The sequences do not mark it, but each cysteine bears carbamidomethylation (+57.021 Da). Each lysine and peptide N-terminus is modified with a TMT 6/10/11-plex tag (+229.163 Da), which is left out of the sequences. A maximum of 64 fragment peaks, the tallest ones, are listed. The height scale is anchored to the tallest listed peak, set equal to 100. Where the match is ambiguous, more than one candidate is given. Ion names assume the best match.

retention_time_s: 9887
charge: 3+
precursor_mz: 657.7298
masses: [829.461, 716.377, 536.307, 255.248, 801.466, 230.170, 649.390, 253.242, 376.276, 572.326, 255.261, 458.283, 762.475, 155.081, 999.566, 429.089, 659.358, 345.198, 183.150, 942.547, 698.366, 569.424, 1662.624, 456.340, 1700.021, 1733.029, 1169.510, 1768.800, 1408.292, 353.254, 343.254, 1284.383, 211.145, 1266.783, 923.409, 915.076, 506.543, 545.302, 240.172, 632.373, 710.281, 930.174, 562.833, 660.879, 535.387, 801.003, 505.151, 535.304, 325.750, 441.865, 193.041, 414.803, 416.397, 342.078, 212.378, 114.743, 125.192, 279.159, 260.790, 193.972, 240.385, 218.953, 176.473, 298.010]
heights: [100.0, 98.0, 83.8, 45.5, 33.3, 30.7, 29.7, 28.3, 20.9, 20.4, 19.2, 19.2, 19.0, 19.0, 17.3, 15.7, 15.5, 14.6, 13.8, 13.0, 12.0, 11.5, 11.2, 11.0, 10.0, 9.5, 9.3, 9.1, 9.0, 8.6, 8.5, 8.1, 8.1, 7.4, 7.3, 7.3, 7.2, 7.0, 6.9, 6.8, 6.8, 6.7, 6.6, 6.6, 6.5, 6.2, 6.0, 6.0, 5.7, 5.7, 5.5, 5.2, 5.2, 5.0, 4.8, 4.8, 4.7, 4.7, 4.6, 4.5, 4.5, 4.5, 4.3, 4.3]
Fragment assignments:
int GP: 155.081
int PL-CO: 183.150
int PL: 211.145
tag ion: 230.170
b1: 345.198
y1: 376.276
b2: 458.283
y2: 536.307
b3: 572.326
y3: 649.390
b4: 659.358
b5-H2O: 698.366
b5: 716.377
y4: 762.475
a6: 801.466
b6: 829.461
b7: 942.547
b8: 999.566
Interpretation: DINSGLIGPLLICK
Match probability: 99%
Modified residues: only the fixed ones | Formula: C83[13C]8H157N19[15N]2O24S | Error: +1.8 ppm | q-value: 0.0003 | Species: Cyprinodon variegatus | Measured neutral mass: 1970.168 Da

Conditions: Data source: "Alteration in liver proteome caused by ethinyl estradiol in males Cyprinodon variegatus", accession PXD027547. Sample origin: Cyprinodon variegatus. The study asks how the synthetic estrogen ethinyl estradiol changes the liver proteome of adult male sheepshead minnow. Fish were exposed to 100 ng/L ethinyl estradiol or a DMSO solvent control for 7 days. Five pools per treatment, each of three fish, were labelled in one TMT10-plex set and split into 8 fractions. Conditions of this sample: run type: fraction series; material: liver; sex: male; TMT mix: 5 ethinyl estradiol 100 ng/L pools and 5 solvent control (DMSO) pools; time: 7 days exposure. The protease here was trypsin. Instrument | LTQ Orbitrap Elite.